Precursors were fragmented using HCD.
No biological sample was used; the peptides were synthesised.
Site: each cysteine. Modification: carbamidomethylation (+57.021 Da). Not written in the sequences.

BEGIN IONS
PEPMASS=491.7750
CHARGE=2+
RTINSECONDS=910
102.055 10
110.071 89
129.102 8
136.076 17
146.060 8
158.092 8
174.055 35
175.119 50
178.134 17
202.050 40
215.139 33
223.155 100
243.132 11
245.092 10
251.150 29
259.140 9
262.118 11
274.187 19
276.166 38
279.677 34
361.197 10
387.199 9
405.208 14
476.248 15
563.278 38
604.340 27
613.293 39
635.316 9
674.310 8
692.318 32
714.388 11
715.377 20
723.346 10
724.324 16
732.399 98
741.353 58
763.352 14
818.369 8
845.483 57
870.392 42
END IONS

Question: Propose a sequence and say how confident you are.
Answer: HIQSLQTR (confidence 99%)

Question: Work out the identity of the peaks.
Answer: y_1+ (175.119), y_2+ (276.166), y_5+ (604.340), y_6+ (732.399), y_7+ (845.483), b_2+ (251.150), y_1-NH3+ (158.092), y_2-NH3+ (259.140), y_3-NH3+ (387.199), y_6-H2O+ (714.388), y_6-NH3+ (715.377), b_3-H2O+ (361.197), a_2+ (223.155), imm. H (110.071)